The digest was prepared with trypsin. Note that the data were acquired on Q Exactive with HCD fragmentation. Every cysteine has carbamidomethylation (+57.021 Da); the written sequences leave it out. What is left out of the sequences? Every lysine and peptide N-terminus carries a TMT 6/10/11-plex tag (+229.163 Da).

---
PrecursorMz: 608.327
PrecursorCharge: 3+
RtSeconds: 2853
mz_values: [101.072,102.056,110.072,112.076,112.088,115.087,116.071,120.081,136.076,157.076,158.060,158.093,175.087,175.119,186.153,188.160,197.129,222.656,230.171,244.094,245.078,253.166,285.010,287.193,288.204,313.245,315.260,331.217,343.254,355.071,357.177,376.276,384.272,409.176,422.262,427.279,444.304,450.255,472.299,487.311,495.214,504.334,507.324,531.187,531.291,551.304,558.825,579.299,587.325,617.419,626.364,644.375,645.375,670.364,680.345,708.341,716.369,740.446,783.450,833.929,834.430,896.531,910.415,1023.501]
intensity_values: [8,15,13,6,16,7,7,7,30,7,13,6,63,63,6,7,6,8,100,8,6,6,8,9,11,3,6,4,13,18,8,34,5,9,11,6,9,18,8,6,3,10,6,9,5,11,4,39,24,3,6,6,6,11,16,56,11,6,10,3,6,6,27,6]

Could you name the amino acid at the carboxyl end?
The residue is arginine (R).

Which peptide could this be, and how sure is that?
  GYEEW[Oxidation]LLNEIRR (90%)

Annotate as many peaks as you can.
102.06 → immonium E
112.09 → immonium R-NH3
136.08 → immonium Y
158.09 → y1-NH3
175.12 → y1
222.66 → y3 2+
230.17 → intact tag
287.19 → b1
331.22 → y2
357.18 → internal LNE
422.26 → a2
427.28 → y3-NH3
444.30 → y3
450.26 → b2
551.30 → a3
579.30 → b3
670.36 → y5-NH3
680.35 → a4
708.34 → b4
783.45 → y6-NH3
896.53 → y7-NH3
910.42 → b5
1023.50 → b6

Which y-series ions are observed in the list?
y1, y2 and y3.